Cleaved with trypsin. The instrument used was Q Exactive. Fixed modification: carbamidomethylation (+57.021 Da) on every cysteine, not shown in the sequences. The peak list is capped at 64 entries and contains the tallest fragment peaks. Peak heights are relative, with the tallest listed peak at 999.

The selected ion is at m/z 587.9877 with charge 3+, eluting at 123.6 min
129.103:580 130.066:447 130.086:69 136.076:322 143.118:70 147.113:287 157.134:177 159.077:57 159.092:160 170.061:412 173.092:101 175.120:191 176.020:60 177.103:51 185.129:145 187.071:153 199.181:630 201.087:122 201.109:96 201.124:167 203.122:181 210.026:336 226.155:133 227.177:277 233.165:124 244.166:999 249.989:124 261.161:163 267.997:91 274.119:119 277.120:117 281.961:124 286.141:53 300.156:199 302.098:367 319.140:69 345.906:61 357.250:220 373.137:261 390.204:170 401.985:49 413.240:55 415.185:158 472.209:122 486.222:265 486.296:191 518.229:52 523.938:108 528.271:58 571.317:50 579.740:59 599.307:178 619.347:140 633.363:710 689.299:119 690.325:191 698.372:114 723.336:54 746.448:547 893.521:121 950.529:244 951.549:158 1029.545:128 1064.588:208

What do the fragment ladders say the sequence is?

Neutral precursor mass: 1760.941 Da, from m/z 587.9877 at charge 3+.

y series read C-terminus first; origin at water plus a proton (19.018):
y1 147.113: +128.095 = K
y2 244.166: +97.053 = P
y3 357.250: +113.084 = L/I
y4 486.296: +129.046 = E
y5 633.363: +147.067 = F
y6 746.448: +113.085 = L/I
y7 893.521: +147.073 = F
y8 950.529: +57.008 = G
y9 1064.588: +114.059 = N
Difference between MH+ and the last y ion: 697.36 = an unassigned stretch

Reading from the N-terminal end, the b series starts at a proton (1.007):
b2 227.177: +226.170 = maybe L/I + L/I
b ion 413.240: +186.063 = a gap (could be W, or A + D, or E + G, in either order)
b ion 528.271: +115.031 = D
b ion 599.307: +71.036 = A
b ion 698.372: +99.065 = V

That gives [226.170 Da][186.063 Da]DAVNGFLFELPK; these steps do not settle the rest. I and L are not distinguished.

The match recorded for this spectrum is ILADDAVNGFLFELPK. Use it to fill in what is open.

226.170: IL, 226.168 by calculation
186.063: AD, 186.064 by calculation
Total: 1760.935 Da calculated, 1760.941 Da from the precursor.

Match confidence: confident, 99%
Fragment ions: y1-H2O+ (129.103); y1-NH3+ (130.086); y1+ (147.113); a2+ (199.181); y2-H2O+ (226.155); b2+ (227.177); y2+ (244.166); int(DAV) (286.141); int(LAD) (300.156); int(ADD) (302.098); int(NGF) (319.140); y3+ (357.250); int(ADDA) (373.137); int(LFE) (390.204); b4+ (413.240); int(LADD) (415.185); y4+ (486.296); b5+ (528.271); b6+ (599.307); y5+ (633.363); b7+ (698.372); y6+ (746.448); y7+ (893.521); y8+ (950.529); y9+ (1064.588)